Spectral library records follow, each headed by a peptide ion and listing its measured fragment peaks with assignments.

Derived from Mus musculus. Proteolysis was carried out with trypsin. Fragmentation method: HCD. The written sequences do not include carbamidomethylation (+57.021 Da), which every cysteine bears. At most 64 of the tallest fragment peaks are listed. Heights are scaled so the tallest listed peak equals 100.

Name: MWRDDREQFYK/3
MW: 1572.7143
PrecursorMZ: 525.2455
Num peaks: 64
101.071 6 Imm-Q
102.055 10 Imm-E
104.053 21 Imm-M
110.072 21
119.049 5
120.081 99 Imm-F
129.102 88 y1-H2O
130.065 6
130.086 74 y1-NH3
136.076 100 Imm-Y
142.123 4
147.113 66 y1
159.092 12 Imm-W
159.113 5
171.076 5
177.102 12
183.113 6
187.108 5
187.144 10
197.129 10
201.124 6
215.139 7
218.150 5
246.182 5
290.132 12 a2
301.187 4
310.176 10 y2
318.128 6 b2
388.227 6
430.695 6 b6^2
474.229 5 b3
475.277 5
475.777 8
479.728 6
481.218 7
493.241 6 y7^2
495.217 12 b7^2
503.731 5
517.271 10
529.234 8 int DREQ
545.248 21
559.246 42 b8^2
589.256 29 b4
618.783 57
632.780 20 b9^2
648.310 6
676.303 4
678.384 9
700.314 29
704.284 8 b5
714.310 8 b10^2
722.828 5
723.324 8
775.446 10
779.429 7
803.441 12
811.369 5
821.447 4
862.515 6
874.511 6
875.516 6
902.507 5
903.511 5
949.545 15
Estimated probability: 0.99

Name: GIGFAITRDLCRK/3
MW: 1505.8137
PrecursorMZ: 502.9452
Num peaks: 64
110.072 4
112.087 2 Imm-R-NH3
115.087 2
120.081 19 Imm-F
129.102 8 y1-H2O
130.087 3 y1-NH3
136.076 7
143.118 100 a2
147.113 4 y1
157.134 5 int AI-CO
159.092 1
171.113 16 b2
175.119 3
177.102 16 int GF-CO
185.129 1 int AI
191.118 1 int FA-CO
205.097 12 int GF
219.113 1 int FA
228.134 5 b3
231.113 1
245.165 1
273.160 1
276.134 10 int GFA
286.188 1 y2-NH3
347.208 1
410.709 1
448.234 5
454.243 3
463.245 1 y3
467.251 3
474.756 2 y7^2
491.266 1
491.600 1
496.943 1 precursor-H2O^3
497.275 2 precursor-H2O^3 isotope
531.298 4 y8^2
558.304 3 y9-NH3^2
559.308 3 y4-NH3
563.260 2
566.817 9 y9^2
576.297 1
576.329 5 y4
576.805 3
595.809 2
596.309 4
604.814 43
623.358 2
640.351 4 y10^2
640.852 4 y10^2 isotope
659.857 3 y11-H2O^2
660.350 8 y11-NH3^2
668.862 40 y11^2
689.407 1
691.356 3 y5
761.394 8
803.383 4
830.427 2 y6-NH3
874.478 1
914.455 1
916.468 2
931.479 4 y7-NH3
944.500 1
987.509 1
1115.596 1 y9-NH3
Estimated probability: 0.99

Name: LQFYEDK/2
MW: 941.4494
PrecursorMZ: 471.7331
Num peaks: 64
101.072 6 Imm-Q
102.055 9 Imm-E
104.108 10
105.034 7
110.072 59
119.049 4
120.081 35 Imm-F
127.087 23
129.102 71 y1-H2O
130.065 11
130.086 37 y1-NH3
131.118 37
136.076 100 Imm-Y
140.082 9
141.066 6
144.081 4
147.113 48 y1
155.082 7
157.072 10
159.092 16
168.077 13
169.061 6
170.060 4
171.092 4
184.073 11
199.087 4
201.124 4
204.134 4
208.097 9
225.124 10 b2-NH3
226.119 7
231.113 6
242.150 16 b2
244.129 6 y2-H2O
249.160 6
251.150 6
258.145 5
262.140 37 y2
265.118 5 int YE-CO
283.144 28 int FY-CO
293.113 5 int YE
294.181 12
311.139 12 int FY
316.004 7
322.151 4
373.172 24 y3-H2O
389.185 6
391.182 10 y3
397.208 5
406.185 4 y6-H2O^2
408.141 4 int YED
421.699 5
450.208 7
453.236 5
457.245 5
464.207 5
498.735 4
527.739 6
554.245 15 y4
567.252 4
701.314 20 y5
733.324 5
790.348 5
812.347 12 y6-NH3
Estimated probability: 0.99

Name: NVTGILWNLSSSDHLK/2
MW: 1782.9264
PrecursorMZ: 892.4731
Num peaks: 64
104.054 9
110.072 14 Imm-H
119.050 5
120.081 9
129.103 21 y1-H2O
130.087 11 y1-NH3
136.076 100
141.103 12
147.113 15 y1
155.082 5
155.118 4
159.092 7 Imm-W
169.098 9
173.129 5
183.113 8
186.088 6
186.124 37 a2
198.088 8
199.108 4
199.181 5
201.124 54
207.113 10
214.119 23 b2
216.099 13
227.103 5
229.119 25
235.109 10
240.135 5 int VTG-H2O
246.182 5
251.151 7
258.146 4 int VTG
260.197 4 y2
262.140 6
268.130 7
269.125 8
269.161 4
272.161 12 int TGI
287.136 6
297.156 11 b3-H2O
298.140 5 b3-NH3
315.167 11 b3
354.178 10 b4-H2O
368.156 4
372.188 12 b4
386.204 3
392.182 12
397.256 10 y3
485.274 4 b5
499.198 4
508.273 4
562.313 7
686.347 5 y6
748.377 5
773.381 9 y7
869.441 4 y8-NH3
887.444 7
983.485 3 y9-NH3
1000.512 9 y9
1015.536 30
1027.538 8
1028.539 10
1178.597 6
1186.587 7 y10
1299.673 5 y11
Estimated probability: 0.99